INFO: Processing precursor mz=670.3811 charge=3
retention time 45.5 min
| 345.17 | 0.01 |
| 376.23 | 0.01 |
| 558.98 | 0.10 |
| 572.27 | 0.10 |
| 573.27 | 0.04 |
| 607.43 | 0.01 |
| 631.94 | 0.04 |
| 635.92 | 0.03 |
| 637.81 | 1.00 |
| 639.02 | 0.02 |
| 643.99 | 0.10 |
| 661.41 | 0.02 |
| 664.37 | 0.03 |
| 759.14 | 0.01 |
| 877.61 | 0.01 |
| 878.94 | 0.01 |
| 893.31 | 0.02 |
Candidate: (tmt)-DIATEK(tmt)PGS(ph)PVK(tmt)
Confidence: 99%
Formula: C78[13C]12H153N17[15N]3O28P
Calculated monoisotopic mass: 2008.1214 Da
Matched intensity: 84%
Measured neutral mass: 2008.121 Da
Peaks accounted for:
m/z 572.27: y3
m/z 893.31: y6
m/z 558.98: b6 2+
m/z 635.92: b8 2+
m/z 637.81: parent-H3PO4 3+
m/z 664.37: parent-H2O 3+
m/z 573.27: y3 M+1

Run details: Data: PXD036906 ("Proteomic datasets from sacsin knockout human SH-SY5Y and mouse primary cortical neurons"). The sample comes from Mus musculus. The protease used was trypsin. The fragmentation method was CID. Expect fragment mass errors of up to 0.5 m/z.